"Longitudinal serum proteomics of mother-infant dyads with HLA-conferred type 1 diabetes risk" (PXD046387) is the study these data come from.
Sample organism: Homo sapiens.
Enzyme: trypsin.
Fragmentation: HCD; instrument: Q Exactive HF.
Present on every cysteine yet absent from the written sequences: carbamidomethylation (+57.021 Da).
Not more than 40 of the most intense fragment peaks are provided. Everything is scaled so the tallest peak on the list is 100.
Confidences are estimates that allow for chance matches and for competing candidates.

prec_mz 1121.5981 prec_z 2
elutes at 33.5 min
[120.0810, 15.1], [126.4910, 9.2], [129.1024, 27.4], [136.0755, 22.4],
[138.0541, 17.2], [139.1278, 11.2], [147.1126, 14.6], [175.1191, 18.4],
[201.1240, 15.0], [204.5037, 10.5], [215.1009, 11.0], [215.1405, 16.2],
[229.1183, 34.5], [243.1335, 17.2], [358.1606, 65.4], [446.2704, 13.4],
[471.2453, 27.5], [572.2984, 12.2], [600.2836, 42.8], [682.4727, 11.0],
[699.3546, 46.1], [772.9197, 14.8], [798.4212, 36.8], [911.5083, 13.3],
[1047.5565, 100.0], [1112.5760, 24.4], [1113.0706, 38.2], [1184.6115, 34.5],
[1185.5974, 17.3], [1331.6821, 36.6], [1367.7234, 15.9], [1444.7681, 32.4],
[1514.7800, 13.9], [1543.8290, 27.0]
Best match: DLEIEVVLFHPNYNINGKK
Confidence: 99%
Theoretical neutral mass: 2241.1794 Da
Intensity explained: 78%
Cleavages seen: 11 of 18
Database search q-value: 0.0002
From protein: Complement factor B (CFB, P00751)
Position in protein: 547-565
Protein's organism: Homo sapiens
Identified fragments:
[120.0810, 15.1] <F immonium>, [126.4910, 9.2] <unassigned>, [129.1024, 27.4] <y1-H2O>, [136.0755, 22.4] <Y immonium>,
[138.0541, 17.2] <unassigned>, [139.1278, 11.2] <unassigned>, [147.1126, 14.6] <y1>, [175.1191, 18.4] <unassigned>,
[201.1240, 15.0] <a2>, [204.5037, 10.5] <unassigned>, [215.1009, 11.0] <unassigned>, [215.1405, 16.2] <internal LE-CO>,
[229.1183, 34.5] <b2>, [243.1335, 17.2] <internal LE>, [358.1606, 65.4] <b3>, [446.2704, 13.4] <y4>,
[471.2453, 27.5] <b4>, [572.2984, 12.2] <unassigned>, [600.2836, 42.8] <b5>, [682.4727, 11.0] <unassigned>,
[699.3546, 46.1] <b6>, [772.9197, 14.8] <unassigned>, [798.4212, 36.8] <b7>, [911.5083, 13.3] <b8>,
[1047.5565, 100.0] <y9>, [1112.5760, 24.4] <unassigned>, [1113.0706, 38.2] <parent-NH3++>, [1184.6115, 34.5] <y10>,
[1185.5974, 17.3] <unassigned>, [1331.6821, 36.6] <y11>, [1367.7234, 15.9] <unassigned>, [1444.7681, 32.4] <y12>,
[1514.7800, 13.9] <unassigned>, [1543.8290, 27.0] <y13>